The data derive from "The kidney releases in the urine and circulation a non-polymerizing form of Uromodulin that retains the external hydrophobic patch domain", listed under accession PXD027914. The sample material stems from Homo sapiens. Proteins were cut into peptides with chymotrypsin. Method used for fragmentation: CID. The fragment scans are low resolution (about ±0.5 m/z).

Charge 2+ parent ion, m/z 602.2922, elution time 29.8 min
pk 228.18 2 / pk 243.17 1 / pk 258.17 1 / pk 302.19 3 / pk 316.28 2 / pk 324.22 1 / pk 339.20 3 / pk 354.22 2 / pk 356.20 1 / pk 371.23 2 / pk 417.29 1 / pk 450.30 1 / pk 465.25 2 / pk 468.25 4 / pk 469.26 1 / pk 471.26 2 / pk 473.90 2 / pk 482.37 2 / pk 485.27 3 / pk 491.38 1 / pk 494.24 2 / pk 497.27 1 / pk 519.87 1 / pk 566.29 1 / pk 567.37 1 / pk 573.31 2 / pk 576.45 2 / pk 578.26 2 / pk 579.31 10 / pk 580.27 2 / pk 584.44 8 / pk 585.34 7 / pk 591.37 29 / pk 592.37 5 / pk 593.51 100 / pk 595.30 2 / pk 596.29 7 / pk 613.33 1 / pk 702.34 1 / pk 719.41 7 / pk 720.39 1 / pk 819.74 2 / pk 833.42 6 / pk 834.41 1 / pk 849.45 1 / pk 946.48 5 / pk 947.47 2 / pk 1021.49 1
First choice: QELNQPRDGF - firm, 99%
Mods: none
Molecular formula: C51H78N16O18
Monoisotopic mass: 1202.5680 Da
Explained intensity: 70%
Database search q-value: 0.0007
From protein: Plasma serine protease inhibitor (SERPINA5, P05154)
Protein positions: 116-125
Residues whose order the peaks leave open: Q1-E2, P6-F10
Identified fragments:
354.22: b3-NH3
468.25: b4-NH3
469.26: b4-NH3 13C
473.90: y8++
485.27: b4
591.37: y5
592.37: y5 13C
593.51: precursor-H2O++
596.29: b5-NH3
719.41: y6
720.39: y6 13C
833.42: y7
834.41: y7 13C
946.48: y8
947.47: y8 13C